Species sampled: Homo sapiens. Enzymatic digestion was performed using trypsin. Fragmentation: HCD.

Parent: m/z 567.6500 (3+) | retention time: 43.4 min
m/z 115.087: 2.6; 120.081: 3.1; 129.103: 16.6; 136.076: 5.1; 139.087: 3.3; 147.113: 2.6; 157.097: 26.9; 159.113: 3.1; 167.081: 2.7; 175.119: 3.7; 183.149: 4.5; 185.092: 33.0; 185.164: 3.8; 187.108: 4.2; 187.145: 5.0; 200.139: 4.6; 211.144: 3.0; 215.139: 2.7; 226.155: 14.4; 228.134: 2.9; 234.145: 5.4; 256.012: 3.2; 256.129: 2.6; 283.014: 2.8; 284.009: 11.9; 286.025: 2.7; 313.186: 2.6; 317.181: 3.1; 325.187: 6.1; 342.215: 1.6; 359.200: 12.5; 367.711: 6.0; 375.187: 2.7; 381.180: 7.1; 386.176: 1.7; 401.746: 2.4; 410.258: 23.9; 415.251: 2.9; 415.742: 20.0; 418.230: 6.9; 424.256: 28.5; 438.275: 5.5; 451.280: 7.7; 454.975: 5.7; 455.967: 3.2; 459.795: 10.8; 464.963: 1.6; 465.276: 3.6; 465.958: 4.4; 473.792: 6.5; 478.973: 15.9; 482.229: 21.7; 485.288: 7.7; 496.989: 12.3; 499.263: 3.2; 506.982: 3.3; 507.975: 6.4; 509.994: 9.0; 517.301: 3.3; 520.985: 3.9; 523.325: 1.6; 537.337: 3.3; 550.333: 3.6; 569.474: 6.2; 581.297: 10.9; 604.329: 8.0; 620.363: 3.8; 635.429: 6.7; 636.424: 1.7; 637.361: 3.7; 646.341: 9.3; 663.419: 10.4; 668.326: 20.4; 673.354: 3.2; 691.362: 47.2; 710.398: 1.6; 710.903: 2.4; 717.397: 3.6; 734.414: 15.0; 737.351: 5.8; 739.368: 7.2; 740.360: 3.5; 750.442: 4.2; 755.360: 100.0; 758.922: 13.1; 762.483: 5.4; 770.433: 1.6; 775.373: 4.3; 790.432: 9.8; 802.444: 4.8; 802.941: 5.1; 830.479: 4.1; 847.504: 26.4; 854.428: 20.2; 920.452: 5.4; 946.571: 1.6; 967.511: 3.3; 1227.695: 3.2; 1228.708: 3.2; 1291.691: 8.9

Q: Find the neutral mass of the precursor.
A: By the relation M = (m/z − 1.00728) × 3, M is 1699.928 Da.

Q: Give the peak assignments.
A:
147.113 → y1
234.145 → y2
381.180 → y3
482.229 → y4
581.297 → y5
668.326 → y6
755.360 → y7
854.428 → y8
967.511 → y9
1291.691 → y12
710.398 → y13^2+
758.922 → y14^2+
802.444 → y15^2+
185.092 → b2
734.414 → b7
367.711 → b7^2+
847.504 → b8
424.256 → b8^2+
946.571 → b9
473.792 → b9^2+
517.301 → b10^2+
129.103 → y1-H2O
317.181 → y3-CH4SO
418.230 → y4-CH4SO
604.329 → y6-CH4SO
691.362 → y7-CH4SO
737.351 → y7-H2O
790.432 → y8-CH4SO
1227.695 → y12-CH4SO
167.081 → b2-H2O
717.397 → b7-NH3
359.200 → b7-NH3^2+
830.479 → b8-NH3
415.251 → b8-H2O^2+
415.742 → b8-NH3^2+
465.276 → b9-NH3^2+
157.097 → a2
159.113 → VS-CO internal
183.149 → PL-CO internal
187.108 → VS internal
200.139 → LN-CO internal
211.144 → PL internal
226.155 → PK internal
228.134 → LN internal
313.186 → SPK internal
325.187 → PLN internal
375.187 → SSVT internal
438.275 → PLNL internal
537.337 → PLNLV internal
550.333 → PKPLN internal
663.419 → PKPLNL internal
710.903 → y13^2+ M+1
802.941 → y15^2+ M+1
1228.708 → y12-CH4SO M+1

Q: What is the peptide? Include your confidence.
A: PSPKPLNLVSSVTM(ox)SK (prob. 99%)

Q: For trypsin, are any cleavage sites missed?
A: Missed sites: 0.

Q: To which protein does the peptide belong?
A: Forkhead box protein P2 (FOXP2, O15409), residues 418 to 433.